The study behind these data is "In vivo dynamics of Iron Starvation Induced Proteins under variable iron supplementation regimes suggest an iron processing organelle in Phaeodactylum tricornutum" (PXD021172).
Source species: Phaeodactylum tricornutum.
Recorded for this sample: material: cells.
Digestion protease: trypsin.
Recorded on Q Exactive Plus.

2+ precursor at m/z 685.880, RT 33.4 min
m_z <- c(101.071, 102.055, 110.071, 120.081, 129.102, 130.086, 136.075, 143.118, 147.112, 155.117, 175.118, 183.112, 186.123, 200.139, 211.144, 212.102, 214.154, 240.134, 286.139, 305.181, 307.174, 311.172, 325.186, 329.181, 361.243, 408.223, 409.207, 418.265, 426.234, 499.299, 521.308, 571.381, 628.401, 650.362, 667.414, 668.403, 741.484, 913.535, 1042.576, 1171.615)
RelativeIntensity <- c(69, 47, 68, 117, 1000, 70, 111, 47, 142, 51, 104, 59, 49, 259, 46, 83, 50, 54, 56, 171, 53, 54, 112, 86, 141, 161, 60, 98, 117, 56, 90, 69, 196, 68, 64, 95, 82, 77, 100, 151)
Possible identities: {"AKEEGDLPLIGTK": "99%"}
Bonds covered: 9 of 12 | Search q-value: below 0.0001 | Protein match: phosphogluconate dehydrogenase (NADP(+)-dependent, decarboxylating) (PTTT1_LOCUS53780, A0A8J9T7Q1) | Protein positions: 24-36 | Organism: Phaeodactylum tricornutum | Measured neutral mass: 1369.745 Da | Residues the ladder does not order: G5-D6, P8-L9, G11-T12
Matched peaks: 102.055 imm. E, 129.102 y1-H2O, 130.086 y1-NH3, 147.112 y1, 183.112 b2-NH3, 200.139 b2, 286.139 int. GDL, 305.181 y3, 311.172 b3-H2O, 329.181 b3, 418.265 y4, 628.401 y6, 650.362 y12²⁺, 741.484 y7, 913.535 y9, 1042.576 y10, 1171.615 y11